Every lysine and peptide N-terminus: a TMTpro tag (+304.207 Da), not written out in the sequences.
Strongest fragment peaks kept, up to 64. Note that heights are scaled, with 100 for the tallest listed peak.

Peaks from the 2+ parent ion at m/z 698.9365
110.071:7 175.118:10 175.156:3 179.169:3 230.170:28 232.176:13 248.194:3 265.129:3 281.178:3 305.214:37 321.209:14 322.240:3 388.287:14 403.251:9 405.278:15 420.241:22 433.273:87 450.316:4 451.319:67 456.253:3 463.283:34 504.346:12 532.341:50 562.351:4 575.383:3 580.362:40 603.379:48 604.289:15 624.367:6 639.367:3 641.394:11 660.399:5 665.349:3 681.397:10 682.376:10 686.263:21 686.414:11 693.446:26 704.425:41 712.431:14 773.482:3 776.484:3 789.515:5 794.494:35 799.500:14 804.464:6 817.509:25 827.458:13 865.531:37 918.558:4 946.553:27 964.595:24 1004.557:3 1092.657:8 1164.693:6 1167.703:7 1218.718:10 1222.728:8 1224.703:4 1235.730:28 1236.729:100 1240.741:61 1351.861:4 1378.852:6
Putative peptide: QVATIEK - secure, 99%
Formula: C50[13C]14H111N11[15N]4O18
Monoisotopic mass: 1395.8583 Da
Error: +0.1 ppm
Matched intensity: 53%
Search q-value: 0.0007
Source protein: Serine/threonine-protein kinase TAO3 (Taok3, Q8BYC6)
Taxon: Mus musculus
Observed mass: 1395.858 Da
Order not shown by the fragments: none
Assignments:
110.071 7 ?
175.118 10 ?
175.156 3 ?
179.169 3 ?
230.170 28 ?
232.176 13 ?
248.194 3 ?
265.129 3 ?
281.178 3 ?
305.214 37 intact tag
321.209 14 ?
322.240 3 ?
388.287 14 ?
403.251 9 ?
405.278 15 a1+
420.241 22 ?
433.273 87 b1+
450.316 4 ?
451.319 67 y1+
456.253 3 ?
463.283 34 ?
504.346 12 a2+
532.341 50 b2+
562.351 4 y2-H2O+
575.383 3 a3+
580.362 40 y2+
603.379 48 b3+
604.289 15 ?
624.367 6 ?
639.367 3 ?
641.394 11 ?
660.399 5 ?
665.349 3 ?
681.397 10 ?
682.376 10 ?
686.263 21 ?
686.414 11 b4-H2O+
693.446 26 y3+
704.425 41 b4+
712.431 14 ?
773.482 3 ?
776.484 3 y4-H2O+
789.515 5 a5+
794.494 35 y4+
799.500 14 b5-H2O+
804.464 6 ?
817.509 25 b5+
827.458 13 ?
865.531 37 y5+
918.558 4 a6+
946.553 27 b6+
964.595 24 y6+
1004.557 3 ?
1092.657 8 ?
1164.693 6 ?
1167.703 7 ?
1218.718 10 ?
1222.728 8 ?
1224.703 4 ?
1235.730 28 ?
1236.729 100 ?
1240.741 61 ?
1351.861 4 ?
1378.852 6 ?

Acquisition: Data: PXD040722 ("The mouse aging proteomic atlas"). Organism of origin: Mus musculus. Recorded for this sample: strain: C57BL/6J; genotype: wild type; mixed in run: ages 6, 15, 24 and 30 months. The protein sample was treated with trypsin for digestion. Spectrometer: Orbitrap Fusion Lumos.